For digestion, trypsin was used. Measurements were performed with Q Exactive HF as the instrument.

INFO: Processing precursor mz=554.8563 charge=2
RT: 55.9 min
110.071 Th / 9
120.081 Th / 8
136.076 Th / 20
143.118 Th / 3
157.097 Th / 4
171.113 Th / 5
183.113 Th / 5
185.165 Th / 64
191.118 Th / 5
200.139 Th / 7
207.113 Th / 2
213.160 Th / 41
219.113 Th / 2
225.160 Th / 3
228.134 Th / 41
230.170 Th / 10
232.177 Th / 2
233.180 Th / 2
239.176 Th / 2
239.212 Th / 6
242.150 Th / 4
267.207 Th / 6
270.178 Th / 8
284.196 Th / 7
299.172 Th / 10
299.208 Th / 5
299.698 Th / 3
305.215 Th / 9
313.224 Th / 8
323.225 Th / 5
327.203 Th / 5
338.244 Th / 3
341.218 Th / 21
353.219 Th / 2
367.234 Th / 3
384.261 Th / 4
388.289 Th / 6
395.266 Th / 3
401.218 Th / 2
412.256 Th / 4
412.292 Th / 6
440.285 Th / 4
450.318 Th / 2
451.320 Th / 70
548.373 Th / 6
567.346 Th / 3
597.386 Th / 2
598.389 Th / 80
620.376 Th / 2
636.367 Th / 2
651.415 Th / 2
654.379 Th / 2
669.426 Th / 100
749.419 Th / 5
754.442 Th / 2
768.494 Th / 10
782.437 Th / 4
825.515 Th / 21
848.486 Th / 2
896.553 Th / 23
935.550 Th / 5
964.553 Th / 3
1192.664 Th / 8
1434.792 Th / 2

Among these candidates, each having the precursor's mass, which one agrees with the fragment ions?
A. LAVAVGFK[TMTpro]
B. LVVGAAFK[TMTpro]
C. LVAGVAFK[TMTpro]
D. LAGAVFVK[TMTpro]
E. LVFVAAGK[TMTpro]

C, sequence LVAGVAFK[TMTpro].

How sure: secure
Matched peaks:
451.32 y1+
598.39 y2+
669.43 y3+
768.49 y4+
825.52 y5+
896.55 y6+
213.16 b2+
284.20 b3+
341.22 b4+
440.29 b5+
651.42 y3-H2O+
185.17 a2+
313.22 a4+
412.29 a5+
143.12 internal-VA-CO
157.10 internal-GV
171.11 internal-VA
191.12 internal-AF-CO
219.11 internal-AF
228.13 internal-VAG
299.17 internal-AGVA
327.20 internal-VAGV
120.08 imm(F)
305.22 whole tag